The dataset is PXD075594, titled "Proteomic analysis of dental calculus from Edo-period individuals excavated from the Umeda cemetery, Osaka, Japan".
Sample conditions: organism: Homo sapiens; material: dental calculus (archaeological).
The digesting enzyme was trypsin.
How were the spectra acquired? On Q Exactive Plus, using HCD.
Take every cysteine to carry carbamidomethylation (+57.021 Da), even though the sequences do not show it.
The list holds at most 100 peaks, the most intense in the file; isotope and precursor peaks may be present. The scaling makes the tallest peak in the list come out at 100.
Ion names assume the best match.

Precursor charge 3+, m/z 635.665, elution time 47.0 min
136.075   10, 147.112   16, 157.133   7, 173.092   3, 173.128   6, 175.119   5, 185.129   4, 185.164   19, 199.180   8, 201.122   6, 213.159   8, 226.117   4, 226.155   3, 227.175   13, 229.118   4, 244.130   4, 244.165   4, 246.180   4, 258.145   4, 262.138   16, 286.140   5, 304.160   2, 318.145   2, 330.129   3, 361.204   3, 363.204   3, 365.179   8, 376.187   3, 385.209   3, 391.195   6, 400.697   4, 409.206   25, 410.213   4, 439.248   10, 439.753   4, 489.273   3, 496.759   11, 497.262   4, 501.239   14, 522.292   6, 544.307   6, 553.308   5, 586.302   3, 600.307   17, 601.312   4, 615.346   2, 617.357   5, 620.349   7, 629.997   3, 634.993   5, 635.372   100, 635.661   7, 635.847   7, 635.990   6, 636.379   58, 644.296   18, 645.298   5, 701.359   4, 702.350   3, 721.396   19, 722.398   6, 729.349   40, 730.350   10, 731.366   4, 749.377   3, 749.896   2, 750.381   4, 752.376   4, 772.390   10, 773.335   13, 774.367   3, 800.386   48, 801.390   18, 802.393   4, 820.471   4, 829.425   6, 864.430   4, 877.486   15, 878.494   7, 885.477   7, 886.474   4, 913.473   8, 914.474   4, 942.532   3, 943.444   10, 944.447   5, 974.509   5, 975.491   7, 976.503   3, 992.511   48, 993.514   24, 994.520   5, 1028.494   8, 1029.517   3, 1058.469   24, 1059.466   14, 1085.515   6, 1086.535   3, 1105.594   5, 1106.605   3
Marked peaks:
  147.112 y1 +K
  244.165 y2 +P
  620.349 y5 +GRY
  721.396 y6 +T
  361.204 y6++
  820.471 y7 +V
  877.486 y8 +G
  439.248 y8++
  992.511 y9 +D
  496.759 y9++
  1105.594 y10 +I
  553.308 y10++
  501.239 b5
  600.307 b6 +V
  729.349 b7 +E
  365.179 b7++
  800.386 b8 +A
  400.697 b8++
  913.473 b9 +I
  1028.494 b10 +D
  1085.515 b11 +G
  226.155 y2-H2O
  974.509 y9-H2O
  975.491 y9-NH3
  701.359 a7
  772.390 a8
  885.477 a9
  635.661 prec+++
  157.133 internal AI-CO
  173.128 internal VT-CO
  185.129 internal AI
  201.122 internal VT
  229.118 internal EV
  258.145 internal GVT
  286.140 internal GEV
  385.209 internal IDGV
  136.075 imm. Y
  439.753 y8++ isotope
  497.262 y9++ isotope
  601.312 b6 isotope
  635.990 prec+++ isotope
  722.398 y6 isotope
  730.350 b7 isotope
  801.390 b8 isotope
  802.393 b8 2nd isotope
  878.494 y8 isotope
  886.474 a9 isotope
  914.474 b9 isotope
  976.503 y9-NH3 isotope
  993.514 y9 isotope
  994.520 y9 2nd isotope
  1106.605 y10 isotope
Best hit: RASGEVEAIDGVTGRYPK [0.99]
Modified residues: none
Chemical formula: C81H133N25O28
Explained intensity: 52%
Bond coverage: 11 of 17
Neutral mass: 1903.973 Da
Stretches of unproven order: R1-E5, G14-Y16